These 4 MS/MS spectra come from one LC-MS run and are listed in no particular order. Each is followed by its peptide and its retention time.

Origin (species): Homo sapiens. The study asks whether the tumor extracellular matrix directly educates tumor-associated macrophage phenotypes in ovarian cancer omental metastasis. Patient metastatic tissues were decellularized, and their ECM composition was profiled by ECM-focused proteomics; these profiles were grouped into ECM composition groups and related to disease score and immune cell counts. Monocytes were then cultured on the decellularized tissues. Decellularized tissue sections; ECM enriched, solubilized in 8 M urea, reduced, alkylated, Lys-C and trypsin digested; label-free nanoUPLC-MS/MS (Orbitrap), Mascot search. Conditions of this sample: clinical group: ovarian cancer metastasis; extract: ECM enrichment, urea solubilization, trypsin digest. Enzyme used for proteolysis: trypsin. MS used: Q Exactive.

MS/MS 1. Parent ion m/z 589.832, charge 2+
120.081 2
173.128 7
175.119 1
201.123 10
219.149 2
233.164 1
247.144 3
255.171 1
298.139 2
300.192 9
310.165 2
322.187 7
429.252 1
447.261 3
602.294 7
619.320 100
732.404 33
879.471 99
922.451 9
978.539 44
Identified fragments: y1 = 175.12 | y2 = 322.19 | y5 = 619.32 | y5^2 = 310.17 | y6 = 732.40 | y7 = 879.47 | y8 = 978.54 | b2 = 201.12 | b3 = 300.19 | b4 = 447.26 | y5-NH3 = 602.29 | b4-H2O = 429.25 | a2 = 173.13 | VF-CO internal = 219.15 | VF internal = 247.14 | PAE internal = 298.14 | F immonium = 120.08
Plausible peptides:
#1 SLVFIPAEFR 0.99
tR = 98.2 min

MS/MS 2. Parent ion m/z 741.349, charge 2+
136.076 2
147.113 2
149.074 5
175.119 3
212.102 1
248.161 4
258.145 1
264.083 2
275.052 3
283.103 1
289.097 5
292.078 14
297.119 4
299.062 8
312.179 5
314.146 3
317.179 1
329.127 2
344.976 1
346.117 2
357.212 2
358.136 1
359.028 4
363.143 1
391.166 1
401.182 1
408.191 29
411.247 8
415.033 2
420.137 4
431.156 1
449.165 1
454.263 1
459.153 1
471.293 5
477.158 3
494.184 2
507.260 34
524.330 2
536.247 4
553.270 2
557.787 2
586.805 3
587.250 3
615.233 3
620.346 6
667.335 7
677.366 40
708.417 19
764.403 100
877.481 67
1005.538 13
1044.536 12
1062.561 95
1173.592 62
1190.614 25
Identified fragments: y1 = 147.11 | y2 = 248.16 | y3 = 408.19 | y4 = 507.26 | y5 = 620.35 | y6 = 677.37 | y7 = 764.40 | y8 = 877.48 | y9 = 1005.54 | y10 = 1062.56 | y11 = 1190.61 | b2 = 292.08 | b3 = 420.14 | b4 = 477.16 | y3-NH3 = 391.17 | y11-NH3 = 1173.59 | y11-H2O^2 = 586.81 | a2 = 264.08 | a4 = 449.17 | LSG internal = 258.15 | C(cam)Q internal = 289.10 | QGQ internal = 314.15 | C(cam)QG internal = 346.12 | SGIV internal = 357.21
Plausible peptides:
#1 MC(cam)QGQLSGIVC(cam)TK 0.99
tR = 57.0 min

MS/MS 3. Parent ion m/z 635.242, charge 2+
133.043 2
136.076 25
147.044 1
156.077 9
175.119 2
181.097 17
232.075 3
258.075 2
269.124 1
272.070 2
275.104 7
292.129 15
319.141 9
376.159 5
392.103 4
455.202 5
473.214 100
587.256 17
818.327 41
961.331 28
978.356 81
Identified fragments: y1 = 156.08 | y2 = 319.14 | y3 = 376.16 | y4 = 473.21 | y5 = 587.26 | y7 = 818.33 | y8 = 978.36 | b2 = 292.13 | y4-H2O = 455.20 | y8-NH3 = 961.33 | b2-NH3 = 275.10 | C(cam)A internal = 232.08 | NPG internal = 269.12 | C(cam)AC(cam) internal = 392.10 | C(cam) immonium = 133.04 | Y immonium = 136.08
Plausible peptides:
#1 YQC(cam)AC(cam)NPGYH 0.99
tR = 31.3 min

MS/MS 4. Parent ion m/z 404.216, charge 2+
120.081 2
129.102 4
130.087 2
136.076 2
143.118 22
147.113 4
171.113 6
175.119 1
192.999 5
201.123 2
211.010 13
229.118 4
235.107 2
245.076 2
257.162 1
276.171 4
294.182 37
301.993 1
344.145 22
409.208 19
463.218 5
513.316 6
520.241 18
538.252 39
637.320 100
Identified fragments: y1 = 147.11 | y2 = 294.18 | y3 = 409.21 | y4 = 538.25 | y5 = 637.32 | b2 = 171.11 | y1-H2O = 129.10 | y1-NH3 = 130.09 | y2-H2O = 276.17 | y4-H2O = 520.24 | a2 = 143.12 | VE-CO internal = 201.12 | VE internal = 229.12 | ED internal = 245.08 | VED internal = 344.15 | F immonium = 120.08
Plausible peptides:
#1 GLVEDFK 0.99
tR = 55.6 min